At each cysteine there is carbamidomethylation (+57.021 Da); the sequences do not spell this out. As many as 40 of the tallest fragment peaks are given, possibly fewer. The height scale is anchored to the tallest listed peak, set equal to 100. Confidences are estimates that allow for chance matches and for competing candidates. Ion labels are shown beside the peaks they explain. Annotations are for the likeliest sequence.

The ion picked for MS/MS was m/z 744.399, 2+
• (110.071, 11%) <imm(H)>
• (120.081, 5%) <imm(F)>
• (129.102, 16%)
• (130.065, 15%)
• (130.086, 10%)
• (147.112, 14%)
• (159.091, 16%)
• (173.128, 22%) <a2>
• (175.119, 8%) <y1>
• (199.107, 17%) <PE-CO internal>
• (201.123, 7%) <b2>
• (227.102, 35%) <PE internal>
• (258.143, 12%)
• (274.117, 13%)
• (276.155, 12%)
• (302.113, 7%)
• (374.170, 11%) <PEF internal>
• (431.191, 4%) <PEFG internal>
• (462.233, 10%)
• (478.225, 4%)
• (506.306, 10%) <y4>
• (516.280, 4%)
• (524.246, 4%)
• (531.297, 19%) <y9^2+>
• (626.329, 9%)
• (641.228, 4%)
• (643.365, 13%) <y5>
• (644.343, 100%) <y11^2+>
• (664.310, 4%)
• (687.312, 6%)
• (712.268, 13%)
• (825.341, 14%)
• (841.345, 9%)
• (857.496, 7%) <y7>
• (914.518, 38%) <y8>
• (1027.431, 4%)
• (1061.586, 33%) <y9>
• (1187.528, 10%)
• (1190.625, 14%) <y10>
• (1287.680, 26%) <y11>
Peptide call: SLPEFGITHFIAR
P(correct): 0.99
Chemical formula: C70H106N18O18 | Theoretical neutral mass: 1486.7932 Da | Source protein: Fermitin family homolog 2 (FERMT2, Q96AC1) | Measured neutral mass: 1486.783 Da | Residues whose order the peaks leave open: S1-L2, I7-T8, F10-A12

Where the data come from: Sample organism: Homo sapiens. The technique used to fragment the peptides was HCD.